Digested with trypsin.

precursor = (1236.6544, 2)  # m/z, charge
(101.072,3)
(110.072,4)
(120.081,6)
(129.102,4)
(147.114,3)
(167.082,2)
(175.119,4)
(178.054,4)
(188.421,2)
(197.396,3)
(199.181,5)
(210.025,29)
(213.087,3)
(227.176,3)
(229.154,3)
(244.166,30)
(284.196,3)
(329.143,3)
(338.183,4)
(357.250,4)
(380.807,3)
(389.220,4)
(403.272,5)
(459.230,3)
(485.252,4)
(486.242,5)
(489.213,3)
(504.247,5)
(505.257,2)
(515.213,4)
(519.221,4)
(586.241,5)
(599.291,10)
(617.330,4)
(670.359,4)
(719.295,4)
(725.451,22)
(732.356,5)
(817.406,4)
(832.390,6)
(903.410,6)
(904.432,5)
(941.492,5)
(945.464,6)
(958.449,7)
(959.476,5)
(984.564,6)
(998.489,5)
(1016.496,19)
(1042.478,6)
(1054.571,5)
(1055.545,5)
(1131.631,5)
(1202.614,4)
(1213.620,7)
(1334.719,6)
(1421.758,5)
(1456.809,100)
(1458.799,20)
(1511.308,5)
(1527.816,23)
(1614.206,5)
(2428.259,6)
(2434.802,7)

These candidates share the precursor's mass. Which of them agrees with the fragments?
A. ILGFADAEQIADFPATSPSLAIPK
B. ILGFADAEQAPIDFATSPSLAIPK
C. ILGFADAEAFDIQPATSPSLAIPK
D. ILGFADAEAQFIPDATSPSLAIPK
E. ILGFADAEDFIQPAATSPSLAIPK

ILGFADAEQAPIDFATSPSLAIPK, option B.

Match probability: 0.99
Marked peaks: 101.072 -> imm(Q), 120.081 -> imm(F), 129.102 -> y1-H2O, 147.114 -> y1, 199.181 -> a2, 227.176 -> b2, 244.166 -> y2, 284.196 -> b3, 329.143 -> internal-AEQ, 357.250 -> y3, 617.330 -> b6, 670.359 -> b7-H2O, 725.451 -> y7, 817.406 -> b8, 945.464 -> b9, 984.564 -> y10, 998.489 -> b10-H2O, 1016.496 -> b10, 1131.631 -> y11, 1456.809 -> y14, 1527.816 -> y15